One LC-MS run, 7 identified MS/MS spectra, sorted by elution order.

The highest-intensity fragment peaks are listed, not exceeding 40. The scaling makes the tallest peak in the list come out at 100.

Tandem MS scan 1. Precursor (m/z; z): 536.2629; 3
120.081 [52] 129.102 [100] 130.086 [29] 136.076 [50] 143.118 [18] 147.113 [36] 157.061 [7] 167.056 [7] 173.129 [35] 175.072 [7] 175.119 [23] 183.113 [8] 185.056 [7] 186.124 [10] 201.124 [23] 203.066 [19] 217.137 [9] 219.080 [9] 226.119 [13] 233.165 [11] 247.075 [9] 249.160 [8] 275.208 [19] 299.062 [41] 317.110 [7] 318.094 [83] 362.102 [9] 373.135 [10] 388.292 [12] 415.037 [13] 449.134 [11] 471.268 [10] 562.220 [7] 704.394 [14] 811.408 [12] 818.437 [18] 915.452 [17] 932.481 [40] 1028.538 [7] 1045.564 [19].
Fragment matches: y1 = 147.113, y2 = 275.208, y3 = 388.292, y6 = 704.394, y7 = 818.437, y8 = 932.481, y9 = 1045.564, b2 = 201.124, b5 = 562.220, y1-H2O = 129.102, y1-NH3 = 130.086, y8-NH3 = 915.452, y9-NH3 = 1028.538, b2-H2O = 183.113, a2 = 173.129, internal-SND = 317.110, internal-SDD = 318.094, internal-DDM = 362.102, internal-SDDM = 449.134
Proposed peptide: ISDDMLNNSNDIKK
Reliability: very high
Alternative assignments: none in contention
Precursor neutral mass: 1605.767 Da

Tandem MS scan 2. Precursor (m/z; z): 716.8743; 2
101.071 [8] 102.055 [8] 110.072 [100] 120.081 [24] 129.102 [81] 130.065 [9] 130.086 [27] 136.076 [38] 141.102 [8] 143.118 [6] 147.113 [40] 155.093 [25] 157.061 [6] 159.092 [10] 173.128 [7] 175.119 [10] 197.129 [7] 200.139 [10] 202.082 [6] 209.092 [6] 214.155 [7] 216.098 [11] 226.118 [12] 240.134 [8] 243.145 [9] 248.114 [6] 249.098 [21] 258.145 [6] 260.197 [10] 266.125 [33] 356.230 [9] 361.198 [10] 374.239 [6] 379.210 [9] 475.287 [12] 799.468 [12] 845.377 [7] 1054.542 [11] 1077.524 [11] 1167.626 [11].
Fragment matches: y1 = 147.113, y2 = 260.197, y3 = 374.239, y4 = 475.287, y9 = 1054.542, y10 = 1167.626, b2 = 266.125, b3 = 379.210, b7 = 845.377, y1-H2O = 129.102, y1-NH3 = 130.086, y3-H2O = 356.230, b2-H2O = 248.114, b2-NH3 = 249.098, b3-H2O = 361.198, internal-TN = 216.098, imm Q = 101.071, imm H = 110.072, imm Y = 136.076
Proposed peptide: HQIYSDTITNIK
Reliability: very high
Alternative assignments: none in contention
Precursor neutral mass: 1431.734 Da

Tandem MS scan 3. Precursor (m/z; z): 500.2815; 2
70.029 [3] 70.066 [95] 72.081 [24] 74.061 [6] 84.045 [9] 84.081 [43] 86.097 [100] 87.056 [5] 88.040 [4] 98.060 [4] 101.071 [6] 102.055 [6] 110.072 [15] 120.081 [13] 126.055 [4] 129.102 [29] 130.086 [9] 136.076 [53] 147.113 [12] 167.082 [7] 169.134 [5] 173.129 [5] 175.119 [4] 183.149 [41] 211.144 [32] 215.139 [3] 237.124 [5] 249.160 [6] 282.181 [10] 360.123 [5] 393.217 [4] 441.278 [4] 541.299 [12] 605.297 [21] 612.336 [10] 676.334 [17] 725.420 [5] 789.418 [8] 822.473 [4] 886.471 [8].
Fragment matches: y1 = 147.113, y3 = 393.217, y5 = 605.297, y6 = 676.334, y7 = 789.418, y8 = 886.471, b2 = 211.144, y1-H2O = 129.102, y1-NH3 = 130.086, y5-CH4SO = 541.299, y6-CH4SO = 612.336, y7-CH4SO = 725.420, y8-CH4SO = 822.473, a2 = 183.149, internal-PLA = 282.181, internal-PDM[Oxidation] = 360.123, imm P = 70.066, imm V = 72.081, imm K-NH3 = 84.081, imm L/I = 86.097, imm D = 88.040
Proposed peptide: LPLAPDM[Oxidation]VK
Reliability: very high
Alternative assignments: none in contention
Precursor neutral mass: 998.548 Da

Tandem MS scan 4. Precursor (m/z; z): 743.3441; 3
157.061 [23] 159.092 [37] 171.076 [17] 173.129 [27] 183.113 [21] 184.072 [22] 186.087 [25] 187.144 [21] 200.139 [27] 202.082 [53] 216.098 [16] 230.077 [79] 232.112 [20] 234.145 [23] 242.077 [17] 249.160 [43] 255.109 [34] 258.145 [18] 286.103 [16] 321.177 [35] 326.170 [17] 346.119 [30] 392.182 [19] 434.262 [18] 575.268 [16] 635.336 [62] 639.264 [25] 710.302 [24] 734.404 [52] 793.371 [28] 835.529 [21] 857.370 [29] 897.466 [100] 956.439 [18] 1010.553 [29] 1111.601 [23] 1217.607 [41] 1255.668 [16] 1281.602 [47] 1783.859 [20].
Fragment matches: y5 = 639.264, y6 = 710.302, y7 = 857.370, y8 = 956.439, y11 = 1281.602, b2 = 186.087, b3 = 346.119, y2-H2O = 258.145, y5-CH4SO = 575.268, y7-CH4SO = 793.371, y11-CH4SO = 1217.607
Proposed peptide: ANC[Carbamidomethyl]VDSTAKPEVVFASEM[Oxidation]EK
Reliability: high
Alternative assignments: none in contention
Precursor neutral mass: 2227.010 Da

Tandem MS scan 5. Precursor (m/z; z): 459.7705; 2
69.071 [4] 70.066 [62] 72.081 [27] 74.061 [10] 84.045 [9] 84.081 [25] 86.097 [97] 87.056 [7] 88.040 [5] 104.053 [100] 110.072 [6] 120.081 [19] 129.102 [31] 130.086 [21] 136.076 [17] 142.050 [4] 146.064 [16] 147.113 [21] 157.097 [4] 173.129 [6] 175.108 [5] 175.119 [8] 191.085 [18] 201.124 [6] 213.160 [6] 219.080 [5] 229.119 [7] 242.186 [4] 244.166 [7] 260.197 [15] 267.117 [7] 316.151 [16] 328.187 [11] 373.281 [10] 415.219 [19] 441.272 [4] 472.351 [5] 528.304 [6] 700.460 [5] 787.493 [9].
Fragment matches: y1 = 147.113, y2 = 260.197, y3 = 373.281, y4 = 472.351, y6 = 700.460, y7 = 787.493, b2 = 219.080, y1-H2O = 129.102, y1-NH3 = 130.086, y2-H2O = 242.186, a2 = 191.085, internal-DI-CO = 201.124, internal-IV = 213.160, internal-DI = 229.119, internal-SDI = 316.151, internal-DIV = 328.187, internal-SDIV = 415.219, internal-DIVI = 441.272, imm V = 72.081, imm K-NH3 = 84.081, imm L/I = 86.097, imm D = 88.040, imm M = 104.053
Proposed peptide: MSDIVILK
Reliability: very high
Alternative assignments: none in contention
Precursor neutral mass: 917.526 Da

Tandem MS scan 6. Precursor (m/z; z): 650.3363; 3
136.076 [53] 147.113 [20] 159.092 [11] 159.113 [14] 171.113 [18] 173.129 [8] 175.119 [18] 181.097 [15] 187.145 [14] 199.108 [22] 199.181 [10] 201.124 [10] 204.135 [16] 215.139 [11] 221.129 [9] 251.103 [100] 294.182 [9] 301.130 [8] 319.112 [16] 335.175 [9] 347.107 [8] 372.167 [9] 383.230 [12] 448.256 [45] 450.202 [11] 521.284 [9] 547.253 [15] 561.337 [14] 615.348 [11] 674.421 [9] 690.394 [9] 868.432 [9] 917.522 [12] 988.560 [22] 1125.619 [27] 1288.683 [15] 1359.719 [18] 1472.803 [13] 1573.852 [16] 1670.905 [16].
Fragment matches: y1 = 147.113, y2 = 204.135, y4 = 448.256, y6 = 690.394, y8 = 917.522, y9 = 988.560, y10 = 1125.619, y11 = 1288.683, y12 = 1359.719, y13 = 1472.803, y14 = 1573.852, y15 = 1670.905, a2 = 251.103, internal-PT-CO = 171.113, internal-PT-H2O = 181.097, internal-TI-CO = 187.145, internal-PT = 199.108, internal-TI = 215.139, internal-YH = 301.130, internal-AYH = 372.167, internal-PTIA = 383.230, imm Y = 136.076
Proposed peptide: DYPTIAYHANINKPFGK
Reliability: very high
Alternative assignments: none in contention
Precursor neutral mass: 1947.987 Da

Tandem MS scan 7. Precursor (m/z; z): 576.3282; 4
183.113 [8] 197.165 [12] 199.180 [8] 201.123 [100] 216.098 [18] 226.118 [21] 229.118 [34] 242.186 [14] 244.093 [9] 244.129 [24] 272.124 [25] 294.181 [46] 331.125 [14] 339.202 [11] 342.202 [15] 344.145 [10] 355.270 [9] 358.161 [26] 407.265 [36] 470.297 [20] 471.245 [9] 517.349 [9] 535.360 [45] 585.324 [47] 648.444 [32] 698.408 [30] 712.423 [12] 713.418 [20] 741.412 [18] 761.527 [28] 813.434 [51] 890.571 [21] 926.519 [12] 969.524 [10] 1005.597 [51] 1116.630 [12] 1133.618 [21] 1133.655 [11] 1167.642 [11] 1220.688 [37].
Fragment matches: y2 = 294.181, y3 = 407.265, y4 = 535.360, y5 = 648.444, y6 = 761.527, y7 = 890.571, y8 = 1005.597, y9 = 1133.655, y10 = 1220.688, b3 = 272.124, b7 = 741.412, b9 = 969.524, b11 2+ = 585.324, y4-H2O = 517.349, y9-NH3 = 1116.630, a3 = 244.129, a7 = 713.418, internal-LS-H2O = 183.113, internal-LS = 201.123, internal-SQ = 216.098, internal-DL = 229.118, internal-KL = 242.186, internal-QD = 244.093, internal-SQD = 331.125, internal-LLD = 342.202, internal-DLD = 344.145, internal-KLL = 355.270, internal-DEL = 358.161, internal-LDKL = 470.297, internal-DELI = 471.245
Proposed peptide: GVDLDKLLDLSQDELIKLFK
Reliability: very high
Alternative assignments: none in contention
Precursor neutral mass: 2301.284 Da

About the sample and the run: The sample comes from Plasmodium falciparum 3D7. The study asks whether Plasmodium falciparum has a Mediator complex. It identifies interaction partners of the conserved Mediator subunit PfMed31 by co-immunoprecipitation of HA-tagged PfMed31 from parasites, followed by mass spectrometry. Only one pull-down run is deposited. Sample conditions: strain: 3D7; genotype: PfMed31 HA-tagged; treatment: bait: PfMed31-HA. Proteins were digested with trypsin. Instrument = Q Exactive.